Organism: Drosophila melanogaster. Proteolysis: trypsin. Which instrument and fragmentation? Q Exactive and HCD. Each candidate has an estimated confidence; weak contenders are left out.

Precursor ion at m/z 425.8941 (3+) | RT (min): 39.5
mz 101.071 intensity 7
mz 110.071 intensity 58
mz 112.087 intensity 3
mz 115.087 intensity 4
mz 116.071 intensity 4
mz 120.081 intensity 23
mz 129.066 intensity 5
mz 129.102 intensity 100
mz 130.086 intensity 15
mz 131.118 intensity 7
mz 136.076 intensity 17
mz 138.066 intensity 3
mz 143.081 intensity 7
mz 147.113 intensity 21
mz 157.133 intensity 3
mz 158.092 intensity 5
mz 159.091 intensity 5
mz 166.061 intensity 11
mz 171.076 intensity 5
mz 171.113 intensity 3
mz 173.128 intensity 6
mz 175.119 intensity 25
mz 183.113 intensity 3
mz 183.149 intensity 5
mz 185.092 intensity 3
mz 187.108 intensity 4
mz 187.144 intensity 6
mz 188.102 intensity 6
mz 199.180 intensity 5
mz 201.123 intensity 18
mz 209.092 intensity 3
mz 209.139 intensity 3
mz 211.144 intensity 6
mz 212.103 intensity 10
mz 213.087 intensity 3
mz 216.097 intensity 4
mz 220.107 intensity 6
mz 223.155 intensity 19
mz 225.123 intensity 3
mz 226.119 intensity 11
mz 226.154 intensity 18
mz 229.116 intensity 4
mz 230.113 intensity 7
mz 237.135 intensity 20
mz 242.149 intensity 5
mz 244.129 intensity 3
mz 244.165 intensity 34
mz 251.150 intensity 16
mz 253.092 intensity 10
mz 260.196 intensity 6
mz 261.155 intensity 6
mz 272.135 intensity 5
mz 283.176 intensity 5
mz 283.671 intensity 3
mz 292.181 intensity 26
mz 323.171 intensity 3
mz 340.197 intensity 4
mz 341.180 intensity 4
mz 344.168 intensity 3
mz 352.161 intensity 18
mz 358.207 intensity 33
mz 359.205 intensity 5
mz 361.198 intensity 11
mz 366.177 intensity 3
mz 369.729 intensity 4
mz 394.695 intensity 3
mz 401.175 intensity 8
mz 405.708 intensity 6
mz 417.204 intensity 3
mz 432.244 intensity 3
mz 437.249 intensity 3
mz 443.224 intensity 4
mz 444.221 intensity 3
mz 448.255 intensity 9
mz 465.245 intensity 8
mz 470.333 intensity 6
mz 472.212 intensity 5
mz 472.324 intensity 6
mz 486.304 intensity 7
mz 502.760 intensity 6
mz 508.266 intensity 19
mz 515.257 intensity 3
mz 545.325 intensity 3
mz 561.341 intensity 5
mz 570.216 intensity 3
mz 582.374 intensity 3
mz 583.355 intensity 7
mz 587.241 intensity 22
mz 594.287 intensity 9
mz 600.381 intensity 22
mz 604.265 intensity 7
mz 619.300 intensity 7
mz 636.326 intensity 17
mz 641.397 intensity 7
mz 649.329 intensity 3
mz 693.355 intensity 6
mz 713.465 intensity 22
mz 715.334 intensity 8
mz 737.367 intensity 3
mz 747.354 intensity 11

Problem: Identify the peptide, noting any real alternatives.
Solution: RDEADKIGFPK
Conf.: very high

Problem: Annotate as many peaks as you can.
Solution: 129.102 (y1-H2O), 244.165 (y2), 120.081 (F immonium), 587.241 (b5), 147.113 (y1), 226.154 (y2-H2O), 130.086 (y1-NH3), 448.255 (y4), 401.175 (b3), 715.334 (b6), 405.708 (b7-H2O 2+), 561.341 (y5), 472.212 (b4), 272.135 (b2), 443.224 (b8 2+), 444.221 (a4), 112.087 (R-NH3 immonium), 570.216 (b5-NH3)

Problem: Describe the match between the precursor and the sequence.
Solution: Expected m/z 425.8946; deviation -1.1 ppm.